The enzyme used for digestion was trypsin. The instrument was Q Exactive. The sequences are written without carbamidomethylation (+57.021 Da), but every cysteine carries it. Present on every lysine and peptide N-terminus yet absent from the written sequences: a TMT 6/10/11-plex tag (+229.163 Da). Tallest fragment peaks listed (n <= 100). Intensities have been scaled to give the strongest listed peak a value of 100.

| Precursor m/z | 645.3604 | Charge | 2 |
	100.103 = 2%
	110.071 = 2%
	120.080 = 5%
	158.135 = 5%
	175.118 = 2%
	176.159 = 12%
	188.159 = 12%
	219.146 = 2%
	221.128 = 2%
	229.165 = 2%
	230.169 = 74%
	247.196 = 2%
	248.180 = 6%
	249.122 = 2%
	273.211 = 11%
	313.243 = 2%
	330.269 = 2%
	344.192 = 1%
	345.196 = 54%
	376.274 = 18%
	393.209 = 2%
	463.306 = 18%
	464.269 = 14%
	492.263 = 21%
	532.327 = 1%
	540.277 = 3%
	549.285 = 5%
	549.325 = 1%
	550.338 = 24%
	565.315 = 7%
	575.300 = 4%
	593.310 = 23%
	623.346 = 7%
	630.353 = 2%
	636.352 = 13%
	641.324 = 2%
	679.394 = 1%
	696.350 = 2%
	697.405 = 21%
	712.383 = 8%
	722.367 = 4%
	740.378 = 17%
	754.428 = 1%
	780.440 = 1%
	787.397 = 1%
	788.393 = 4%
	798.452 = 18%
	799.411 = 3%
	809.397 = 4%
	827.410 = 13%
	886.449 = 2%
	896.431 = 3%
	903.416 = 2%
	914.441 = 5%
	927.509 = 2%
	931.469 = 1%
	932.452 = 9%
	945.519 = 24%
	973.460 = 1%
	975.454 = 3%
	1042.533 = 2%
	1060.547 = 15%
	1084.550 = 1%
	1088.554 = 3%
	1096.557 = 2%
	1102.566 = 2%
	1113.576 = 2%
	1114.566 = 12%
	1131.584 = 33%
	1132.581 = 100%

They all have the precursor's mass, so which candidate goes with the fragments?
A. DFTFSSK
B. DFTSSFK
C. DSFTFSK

Which one? A, DFTFSSK. b and y ions with a match: 12 for A, 8 for B and 6 for C.

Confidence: almost certain, 99%
Ions assigned: imm(F) (120.080), internal-FT-28 (221.128), tag ion (230.169), internal-FT (249.122), b1 (345.196), y1 (376.274), y2 (463.306), a2 (464.269), b2 (492.263), y3-18 (532.327), y3 (550.338), a3 (565.315), b3-18 (575.300), b3 (593.310), precursor-18^2 (636.352), y4-18 (679.394), y4 (697.405), a4 (712.383), b4-18 (722.367), b4 (740.378), y5-18 (780.440), y5 (798.452), a5 (799.411), b5-18 (809.397), b5 (827.410), a6 (886.449), b6-18 (896.431), b6 (914.441), y6-18 (927.509), y6 (945.519)